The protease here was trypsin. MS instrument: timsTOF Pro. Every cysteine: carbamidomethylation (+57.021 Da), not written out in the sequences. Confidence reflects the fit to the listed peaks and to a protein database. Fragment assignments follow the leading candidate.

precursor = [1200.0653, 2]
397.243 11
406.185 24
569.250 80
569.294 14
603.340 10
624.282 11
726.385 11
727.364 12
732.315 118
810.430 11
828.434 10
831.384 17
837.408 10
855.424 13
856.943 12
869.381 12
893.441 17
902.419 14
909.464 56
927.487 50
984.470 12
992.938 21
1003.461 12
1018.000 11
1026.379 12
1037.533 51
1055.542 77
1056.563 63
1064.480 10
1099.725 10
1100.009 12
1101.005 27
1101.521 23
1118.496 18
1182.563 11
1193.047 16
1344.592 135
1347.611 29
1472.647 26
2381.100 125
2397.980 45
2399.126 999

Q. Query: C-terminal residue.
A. Arginine (R).

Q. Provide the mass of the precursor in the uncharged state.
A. Evaluating 2 × (m/z − 1.00728) gives 2398.116 Da.

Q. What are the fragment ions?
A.
406.185 y3
569.250 y4
732.315 y5
831.384 y6
902.419 y7
1003.461 y8
1118.496 y9
624.282 y10++
1344.592 y11
1472.647 y12
992.938 y17++
1100.009 y19++
828.434 b8
927.487 b9
1055.542 b10
397.243 b4-H2O
569.294 b6-NH3
909.464 b9-H2O
1037.533 b10-H2O
2399.126 parent

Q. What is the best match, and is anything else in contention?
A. TVTLNGQNVQPEDTAVYYCAR (99%)

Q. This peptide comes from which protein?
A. Ig-like domain-containing protein (A0A8C9Z0D7, Sander lucioperca), residues 86 to 106; the same sequence is also encoded elsewhere (other genes: 7).